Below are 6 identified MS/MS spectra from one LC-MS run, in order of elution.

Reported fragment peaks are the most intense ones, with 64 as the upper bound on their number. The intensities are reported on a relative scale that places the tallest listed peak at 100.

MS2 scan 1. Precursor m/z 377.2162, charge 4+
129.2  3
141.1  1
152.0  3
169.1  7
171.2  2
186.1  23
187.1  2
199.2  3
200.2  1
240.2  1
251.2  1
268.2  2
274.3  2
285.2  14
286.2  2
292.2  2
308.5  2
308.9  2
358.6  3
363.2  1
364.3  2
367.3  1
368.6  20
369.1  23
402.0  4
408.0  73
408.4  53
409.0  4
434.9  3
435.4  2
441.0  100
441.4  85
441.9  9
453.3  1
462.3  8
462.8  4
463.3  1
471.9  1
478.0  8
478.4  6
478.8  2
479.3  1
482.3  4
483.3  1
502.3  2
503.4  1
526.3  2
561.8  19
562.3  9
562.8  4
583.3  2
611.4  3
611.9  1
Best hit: GQVVAKPGSVTPHTK (prob. 99%)
Intensity explained: 50%
Source protein: Elongation factor Tu (tuf, B7GU46)
Assigned peaks: y4 (482.3), y11++ (562.3), y12++ (611.4), y12+++ (408.0), y13+++ (441.0), b2 (186.1), b3 (285.2), y1-H2O (129.2), b2-NH3 (169.1), b8++ or y11-H2O+++ (369.1), y14-H2O+++ or y14-NH3+++ (478.0), y4 isotope (483.3)

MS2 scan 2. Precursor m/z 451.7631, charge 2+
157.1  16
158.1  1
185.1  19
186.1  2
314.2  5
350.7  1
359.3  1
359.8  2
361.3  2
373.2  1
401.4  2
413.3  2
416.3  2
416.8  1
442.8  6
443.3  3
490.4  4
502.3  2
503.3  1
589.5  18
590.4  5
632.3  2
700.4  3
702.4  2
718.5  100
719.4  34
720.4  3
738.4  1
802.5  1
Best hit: AIEVETIK (prob. 99%)
Intensity explained: 89%
Source protein: Large ribosomal subunit protein bL9 (rplI, B7GTS5)
Assigned peaks: y3 (361.3), y4 (490.4), y5 (589.5), y6 (718.5), y6++ (359.8), b2 (185.1), b3 (314.2), b4 (413.3), y6-H2O (700.4), b7-H2O (738.4), a2 (157.1), parent-H2O++ (442.8), y5 isotope (590.4), y6 isotope (719.4)

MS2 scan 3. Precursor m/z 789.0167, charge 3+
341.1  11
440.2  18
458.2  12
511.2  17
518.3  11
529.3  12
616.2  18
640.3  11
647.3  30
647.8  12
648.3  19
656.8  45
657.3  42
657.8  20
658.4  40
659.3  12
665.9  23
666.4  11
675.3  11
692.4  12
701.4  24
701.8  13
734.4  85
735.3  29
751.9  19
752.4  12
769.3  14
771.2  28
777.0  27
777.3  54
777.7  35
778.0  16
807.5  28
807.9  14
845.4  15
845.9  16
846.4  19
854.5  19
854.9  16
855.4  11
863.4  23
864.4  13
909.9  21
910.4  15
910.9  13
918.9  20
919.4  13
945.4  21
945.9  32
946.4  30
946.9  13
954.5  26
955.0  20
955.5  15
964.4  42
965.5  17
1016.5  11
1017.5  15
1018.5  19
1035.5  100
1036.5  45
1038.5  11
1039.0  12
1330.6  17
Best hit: ETQVAEETQNTVATESNNEDR (prob. 90%)
Intensity explained: 58%
Source protein: Small ribosomal subunit protein uS5 (rpsE, B7GNC3)
Assigned peaks: y5 (647.3), y6 (734.4), y7 (863.4), y8 (964.4), y9 (1035.5), y9++ (518.3), y12++ (675.3), y15++ (854.5), y16++ (918.9), y17++ (954.5), b4 (458.2), b5 (529.3), b9 (1016.5), b11++ (616.2), b12 (1330.6), b12++ (665.9), b13++ (701.4), b14++ (751.9), b19++ (1038.5), y7-NH3 (846.4), y8-H2O (946.4), y9-H2O (1017.5), y9-NH3 (1018.5), b3-H2O (341.1), b6-H2O (640.3), b7-H2O (769.3), b12-H2O++ (656.8), b13-H2O++ (692.4), b15-H2O++ (807.5), y7-H2O or y15-H2O++ (845.4), y6 isotope (735.3), y7 isotope (864.4), y8 isotope (965.5), y9 isotope (1036.5)

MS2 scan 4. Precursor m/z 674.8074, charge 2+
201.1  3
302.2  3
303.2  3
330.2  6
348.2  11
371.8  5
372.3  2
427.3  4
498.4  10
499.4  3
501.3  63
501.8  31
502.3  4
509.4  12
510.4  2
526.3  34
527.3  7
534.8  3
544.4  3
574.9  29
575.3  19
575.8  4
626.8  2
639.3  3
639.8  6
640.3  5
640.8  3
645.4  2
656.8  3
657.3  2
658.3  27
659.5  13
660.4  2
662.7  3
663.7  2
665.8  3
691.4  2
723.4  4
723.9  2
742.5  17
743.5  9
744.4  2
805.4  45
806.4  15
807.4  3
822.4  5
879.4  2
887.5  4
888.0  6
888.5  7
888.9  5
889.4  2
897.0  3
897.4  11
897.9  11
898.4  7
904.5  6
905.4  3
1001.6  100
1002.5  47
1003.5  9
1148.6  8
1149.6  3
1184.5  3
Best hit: EAFPVFC[+45.9877]GSAFK (prob. 90%)
Source protein: Elongation factor G (fusA, B7GU47)
Assigned peaks: y5 (509.4), y6 (658.3), y7 (805.4), y8 (904.5), y9 (1001.6), y9++ (501.3), y10 (1148.6), y10++ (574.9), b2 (201.1), b3 (348.2), b5 (544.4), b6 (691.4), b8 (897.4), y6-H2O (640.3), y8-NH3 (887.5), b3-H2O (330.2), b4-H2O (427.3), b5-H2O (526.3), b7-H2O (822.4), b8-H2O (879.4), b11-H2O (1184.5), parent-H2O++ (665.8), y5 isotope (510.4), y6 isotope (659.5), y7 isotope (806.4), y8 isotope (905.4), y9 isotope (1002.5), y10 isotope (1149.6)

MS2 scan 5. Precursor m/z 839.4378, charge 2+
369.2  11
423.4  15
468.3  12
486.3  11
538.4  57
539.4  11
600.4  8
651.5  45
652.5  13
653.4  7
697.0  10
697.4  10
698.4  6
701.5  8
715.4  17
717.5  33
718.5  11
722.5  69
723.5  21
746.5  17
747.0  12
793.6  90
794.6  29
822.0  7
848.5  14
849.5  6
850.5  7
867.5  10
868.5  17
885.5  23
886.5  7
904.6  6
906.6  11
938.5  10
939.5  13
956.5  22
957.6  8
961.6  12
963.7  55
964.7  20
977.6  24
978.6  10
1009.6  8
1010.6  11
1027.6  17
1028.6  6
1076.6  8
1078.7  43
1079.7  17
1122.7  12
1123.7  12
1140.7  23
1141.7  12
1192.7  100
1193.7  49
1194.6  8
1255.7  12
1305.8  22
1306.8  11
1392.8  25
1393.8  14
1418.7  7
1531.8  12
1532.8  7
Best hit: ADVSLNDGLAALDYLK (prob. 99%)
Intensity explained: 85%
Source protein: Extracellular solute-binding protein, family 3 (Blon_0760, B7GPY4)
Assigned peaks: y3 (423.4), y4 (538.4), y5 (651.5), y6 (722.5), y7 (793.6), y8 (906.6), y9 (963.7), y10 (1078.7), y11 (1192.7), y12 (1305.8), y13 (1392.8), y13++ (697.0), y14++ (746.5), b5 (486.3), b6 (600.4), b7 (715.4), b9 (885.5), b10 (956.5), b11 (1027.6), b12 (1140.7), b13 (1255.7), b14 (1418.7), b15 (1531.8), b5-H2O (468.3), b7-H2O (697.4), b9-H2O (867.5), b9-NH3 (868.5), b10-H2O (938.5), b10-NH3 (939.5), b11-H2O (1009.6), b11-NH3 (1010.6), b12-H2O (1122.7), b12-NH3 (1123.7), y4 isotope (539.4), y5 isotope (652.5), y6 isotope (723.5), y7 isotope (794.6), b9 isotope (886.5), b10 isotope (957.6), y9 isotope (964.7), b11 isotope (1028.6), y10 isotope (1079.7), b12 isotope (1141.7), y11 isotope (1193.7), y12 isotope (1306.8), y13 isotope (1393.8), b15 isotope (1532.8)

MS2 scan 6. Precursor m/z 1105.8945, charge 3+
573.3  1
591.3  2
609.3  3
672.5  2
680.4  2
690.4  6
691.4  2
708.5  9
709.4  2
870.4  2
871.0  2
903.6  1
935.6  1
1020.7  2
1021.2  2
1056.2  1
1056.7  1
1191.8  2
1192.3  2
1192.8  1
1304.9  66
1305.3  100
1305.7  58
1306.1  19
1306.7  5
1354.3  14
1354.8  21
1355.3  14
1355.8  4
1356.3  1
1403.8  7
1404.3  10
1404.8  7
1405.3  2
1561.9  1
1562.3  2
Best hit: GSDSYVVPEGITAAVEGNEIVLTAADDLRPTR (prob. 90%)
Intensity explained: 30%
Source protein: Large ribosomal subunit protein uL6 (rplF, B7GNC5)
Assigned peaks: y23++ (1191.8), y25++ (1304.9), y26++ (1354.3), y27++ (1403.8), b6 (609.3), b7 (708.5), b6-H2O (591.3), b7-H2O (690.4), b7-H2O isotope (691.4), b7 isotope (709.4)

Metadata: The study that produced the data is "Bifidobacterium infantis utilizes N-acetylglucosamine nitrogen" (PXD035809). Organisms in this study: Bifidobacterium longum subsp. infantis and Bifidobacterium longum subsp. infantis ATCC 15697 = JCM 1222 = DSM 20088. The study tests whether Bifidobacterium longum subsp. infantis can use the nitrogen in N-acetylglucosamine (NAG), an amino sugar residue of human milk oligosaccharides, as a nitrogen source. The type strain was grown in modified MRS with complex nitrogen, L-cysteine only, or L-cysteine plus NAG, in triplicate. Some cultures carried 15N-labeled NAG or 15N-labeled L-cysteine so that incorporation into the proteome could be tracked and compared. Recorded for this sample: strain: ATCC 15697 (UMA 272); material: cells; medium: modified MRS with L-cysteine 0.03% only; time: mid-exponential phase. The sample was digested using trypsin. Analysis was carried out on Orbitrap Fusion. Fragment m/z values are accurate only to about 0.5.